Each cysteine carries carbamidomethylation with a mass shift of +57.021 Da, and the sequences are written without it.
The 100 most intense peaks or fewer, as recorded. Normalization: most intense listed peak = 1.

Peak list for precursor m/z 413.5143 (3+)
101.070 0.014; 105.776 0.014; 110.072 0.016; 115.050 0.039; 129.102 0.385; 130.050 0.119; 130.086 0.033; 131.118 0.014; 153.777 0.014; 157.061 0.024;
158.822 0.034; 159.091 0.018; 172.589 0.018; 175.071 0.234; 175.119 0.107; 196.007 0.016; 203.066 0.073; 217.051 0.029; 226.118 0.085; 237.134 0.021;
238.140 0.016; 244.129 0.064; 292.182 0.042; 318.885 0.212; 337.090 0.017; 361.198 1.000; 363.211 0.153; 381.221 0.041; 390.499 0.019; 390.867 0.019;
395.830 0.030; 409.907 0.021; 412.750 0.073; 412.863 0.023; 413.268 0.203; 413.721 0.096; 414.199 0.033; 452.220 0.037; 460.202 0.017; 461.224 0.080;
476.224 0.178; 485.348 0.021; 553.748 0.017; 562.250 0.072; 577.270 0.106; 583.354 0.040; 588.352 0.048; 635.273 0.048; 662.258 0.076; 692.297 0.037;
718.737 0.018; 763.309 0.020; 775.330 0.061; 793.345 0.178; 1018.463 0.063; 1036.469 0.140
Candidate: DSDKTDTDWR, 0.99
Mods: none | Mass error: -0.0 ppm | Bond coverage: 9 of 9 | Protein: Eukaryotic translation initiation factor 4B (EIF4B, P23588) | Organism: Homo sapiens | Order not fixed by the main ion series: none
Peak labels:
ion	m/z
y1	175.119
y2	361.198
y3	476.224
y4	577.270
y5	692.297
y6	793.345
y7^2+	461.224
y8	1036.469
y9^2+	562.250
b2	203.066
b6	662.258
b7	763.309
y2-17^2+	172.589
y6-18	775.330
y7-18^2+	452.220
y8-18	1018.463
a2	175.071
int. DK	244.129
int. DKTD	460.202
Imm-W	159.091

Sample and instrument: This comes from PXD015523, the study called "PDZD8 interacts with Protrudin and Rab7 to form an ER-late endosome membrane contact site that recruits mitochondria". Species of origin: Homo sapiens. Proteolysis was carried out with trypsin. The data come from Q Exactive Plus. Note that fragments of known charge are reported as if singly charged.